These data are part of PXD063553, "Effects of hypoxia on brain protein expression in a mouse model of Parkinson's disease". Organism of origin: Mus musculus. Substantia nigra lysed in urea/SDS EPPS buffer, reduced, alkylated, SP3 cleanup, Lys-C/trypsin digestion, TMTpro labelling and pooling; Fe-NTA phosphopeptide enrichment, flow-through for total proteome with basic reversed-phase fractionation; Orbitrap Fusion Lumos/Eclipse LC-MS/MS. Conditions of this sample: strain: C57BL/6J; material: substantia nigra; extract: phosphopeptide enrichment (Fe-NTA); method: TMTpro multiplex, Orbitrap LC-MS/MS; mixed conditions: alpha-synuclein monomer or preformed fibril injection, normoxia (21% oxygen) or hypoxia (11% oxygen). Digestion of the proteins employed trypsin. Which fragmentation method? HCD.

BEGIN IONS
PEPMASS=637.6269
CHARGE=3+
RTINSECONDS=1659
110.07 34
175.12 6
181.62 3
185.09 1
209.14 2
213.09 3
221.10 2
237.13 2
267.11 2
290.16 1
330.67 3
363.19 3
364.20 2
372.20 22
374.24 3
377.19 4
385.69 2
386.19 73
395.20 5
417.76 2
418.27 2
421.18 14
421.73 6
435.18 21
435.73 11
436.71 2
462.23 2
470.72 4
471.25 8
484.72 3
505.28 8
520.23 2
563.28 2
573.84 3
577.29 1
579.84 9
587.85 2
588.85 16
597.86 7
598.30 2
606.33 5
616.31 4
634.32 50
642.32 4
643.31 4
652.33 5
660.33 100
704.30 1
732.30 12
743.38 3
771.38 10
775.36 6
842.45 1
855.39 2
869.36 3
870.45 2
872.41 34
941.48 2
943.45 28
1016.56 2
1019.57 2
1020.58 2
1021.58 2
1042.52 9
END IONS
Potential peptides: {"[TMTpro]-S[Phospho]MEHVAPDPTGTER": "near certain, 99%"}
Modified residues: a TMTpro tag on the N-terminus and phosphorylation on S1; Monoisotopic mass: 1909.8566 Da; Share of listed intensity explained: 76%; Backbone bonds with an ion: 9 of 13; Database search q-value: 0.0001; Precursor neutral mass: 1909.859 Da; Stretches of unproven order: S1-E3, G11-E13
Labelled peaks: [(175.12, "y1"), (462.23, "y4"), (563.28, "y5"), (660.33, "y6"), (330.67, "y6++"), (775.36, "y7"), (872.41, "y8"), (436.71, "y8++"), (943.45, "y9"), (1042.52, "y10"), (732.30, "b3"), (869.36, "b4"), (435.18, "b4++"), (484.72, "b5++"), (520.23, "b6++"), (642.32, "y6-H2O"), (643.31, "y6-NH3"), (855.39, "y8-NH3"), (505.28, "b2-H3PO4"), (634.32, "b3-H3PO4"), (771.38, "b4-H3PO4"), (386.19, "b4-H3PO4++"), (870.45, "b5-H3PO4"), (435.73, "b5-H3PO4++"), (941.48, "b6-H3PO4"), (471.25, "b6-H3PO4++"), (577.29, "b8-H3PO4++"), (704.30, "a3"), (185.09, "internal PD-CO"), (209.14, "internal HV-CO"), (213.09, "internal PD"), (237.13, "internal HV"), (267.11, "internal EH"), (110.07, "immonium H")]